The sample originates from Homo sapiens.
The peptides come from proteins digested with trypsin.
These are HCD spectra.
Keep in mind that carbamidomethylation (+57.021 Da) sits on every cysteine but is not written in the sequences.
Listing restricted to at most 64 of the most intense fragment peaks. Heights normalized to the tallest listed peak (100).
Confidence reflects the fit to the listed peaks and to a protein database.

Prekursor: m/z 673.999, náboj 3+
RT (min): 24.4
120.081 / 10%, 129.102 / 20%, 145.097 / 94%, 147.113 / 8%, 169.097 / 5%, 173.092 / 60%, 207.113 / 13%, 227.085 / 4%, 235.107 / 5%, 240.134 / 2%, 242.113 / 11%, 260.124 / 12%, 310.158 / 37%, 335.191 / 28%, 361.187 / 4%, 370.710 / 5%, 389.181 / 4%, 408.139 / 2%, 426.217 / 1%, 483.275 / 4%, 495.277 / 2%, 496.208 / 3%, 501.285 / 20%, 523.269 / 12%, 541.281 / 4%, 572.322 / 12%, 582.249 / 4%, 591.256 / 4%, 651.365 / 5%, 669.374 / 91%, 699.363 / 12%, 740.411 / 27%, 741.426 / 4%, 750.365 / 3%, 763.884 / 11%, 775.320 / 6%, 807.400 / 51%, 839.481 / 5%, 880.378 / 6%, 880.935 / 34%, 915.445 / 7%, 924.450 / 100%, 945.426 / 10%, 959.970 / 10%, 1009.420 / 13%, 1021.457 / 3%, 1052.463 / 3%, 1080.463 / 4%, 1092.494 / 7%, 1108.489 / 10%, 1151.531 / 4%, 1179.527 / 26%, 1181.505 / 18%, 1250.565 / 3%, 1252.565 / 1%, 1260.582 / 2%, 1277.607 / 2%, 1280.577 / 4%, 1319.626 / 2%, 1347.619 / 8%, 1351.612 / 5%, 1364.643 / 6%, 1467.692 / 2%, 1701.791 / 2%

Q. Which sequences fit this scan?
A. TASFSESRADEVAPAK(+226.08)K [probable]

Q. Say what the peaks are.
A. 147.113 (y1), 501.285 (y2), 572.322 (y3), 669.374 (y4), 335.191 (y4²⁺), 740.411 (y5), 370.710 (y5²⁺), 839.481 (y6), 699.363 (y11²⁺), 763.884 (y12²⁺), 807.400 (y13²⁺), 880.935 (y14²⁺), 924.450 (y15²⁺), 959.970 (y16²⁺), 173.092 (b2), 260.124 (b3), 1052.463 (b10), 1181.505 (b11), 591.256 (b11²⁺), 1280.577 (b12), 1351.612 (b13), 129.102 (y1-H2O), 483.275 (y2-H2O), 651.365 (y4-H2O), 915.445 (y15-H2O²⁺), 242.113 (b3-H2O), 389.181 (b4-H2O), 582.249 (b11-H2O²⁺), 145.097 (a2), 169.097 (internal AP), 207.113 (internal SF-CO), 235.107 (internal SF), 240.134 (internal APA), 426.217 (internal AK(+226.08)), 523.269 (internal PAK(+226.08)), 120.081 (imm(F))

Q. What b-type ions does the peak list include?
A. b2, b3, b10, b11, b12 and b13.

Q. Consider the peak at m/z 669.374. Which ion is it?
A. m/z 669.374 represents y4, namely the last 4 residues (PAKK), charge 1+.

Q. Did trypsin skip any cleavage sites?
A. Cleavage did not occur after R8; the total is 1.

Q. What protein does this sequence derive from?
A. ATP-citrate synthase (ACLY, P53396), residues 453 to 469.